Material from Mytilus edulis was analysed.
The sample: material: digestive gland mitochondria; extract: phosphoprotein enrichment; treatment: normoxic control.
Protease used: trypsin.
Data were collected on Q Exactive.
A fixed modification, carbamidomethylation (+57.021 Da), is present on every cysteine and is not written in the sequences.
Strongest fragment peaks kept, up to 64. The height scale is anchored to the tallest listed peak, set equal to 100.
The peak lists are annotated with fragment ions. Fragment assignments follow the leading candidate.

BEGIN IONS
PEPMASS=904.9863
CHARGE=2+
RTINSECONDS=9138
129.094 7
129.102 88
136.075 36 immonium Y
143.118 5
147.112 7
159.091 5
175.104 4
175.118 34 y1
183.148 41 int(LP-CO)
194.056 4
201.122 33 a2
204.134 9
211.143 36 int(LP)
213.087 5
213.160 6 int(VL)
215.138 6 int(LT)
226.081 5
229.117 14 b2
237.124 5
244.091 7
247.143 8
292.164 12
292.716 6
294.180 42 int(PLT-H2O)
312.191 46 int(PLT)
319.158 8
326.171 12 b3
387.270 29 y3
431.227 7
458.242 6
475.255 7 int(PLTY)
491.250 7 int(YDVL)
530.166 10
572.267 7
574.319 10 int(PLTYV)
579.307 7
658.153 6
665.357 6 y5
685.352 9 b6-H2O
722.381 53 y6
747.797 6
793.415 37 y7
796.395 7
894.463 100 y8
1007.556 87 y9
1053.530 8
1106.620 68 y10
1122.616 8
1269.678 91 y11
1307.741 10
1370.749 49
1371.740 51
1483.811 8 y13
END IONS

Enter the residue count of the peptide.
16 residues in total.

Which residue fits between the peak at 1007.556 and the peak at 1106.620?
The gap comes to 99.064. The residue that fits is valine (V), residue mass 99.068.

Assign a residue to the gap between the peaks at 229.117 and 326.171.
The residue matching the gap of 97.054 is proline (P), residue mass 97.053.

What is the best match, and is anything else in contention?
DLPLTYVLTAGYDVLR
Probability correct: 0.90